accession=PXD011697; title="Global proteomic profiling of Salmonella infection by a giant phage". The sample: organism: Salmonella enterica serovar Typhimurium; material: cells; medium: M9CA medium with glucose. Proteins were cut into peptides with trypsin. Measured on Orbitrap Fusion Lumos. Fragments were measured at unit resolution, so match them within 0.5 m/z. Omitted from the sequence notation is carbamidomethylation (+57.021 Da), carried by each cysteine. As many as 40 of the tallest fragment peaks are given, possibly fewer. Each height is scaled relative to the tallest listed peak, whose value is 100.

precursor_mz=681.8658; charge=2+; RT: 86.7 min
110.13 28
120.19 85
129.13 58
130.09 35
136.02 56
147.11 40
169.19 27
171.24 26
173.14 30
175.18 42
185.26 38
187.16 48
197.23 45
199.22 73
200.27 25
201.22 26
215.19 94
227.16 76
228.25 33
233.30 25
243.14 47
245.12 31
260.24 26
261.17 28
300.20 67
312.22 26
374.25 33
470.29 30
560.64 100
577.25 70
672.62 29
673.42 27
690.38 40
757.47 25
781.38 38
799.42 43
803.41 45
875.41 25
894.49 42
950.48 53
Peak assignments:
y1+ +K: 147.11
y7+: 577.25
y8+ +I: 690.38
y9+ +L: 803.41
y10+ +F: 950.48
b2+ +GE: 187.16
b3+ +L: 300.20
y1-H2O+: 129.13
b2-H2O+: 169.19
imm(F): 120.19
Sequence: GELLFLIGGN(deam)GSGK
Probability: 85%
Close rivals: anything else (15%)
PTMs: deamidation on N10 | Calculated mass: 1361.7191 Da | Matched intensity: 31% | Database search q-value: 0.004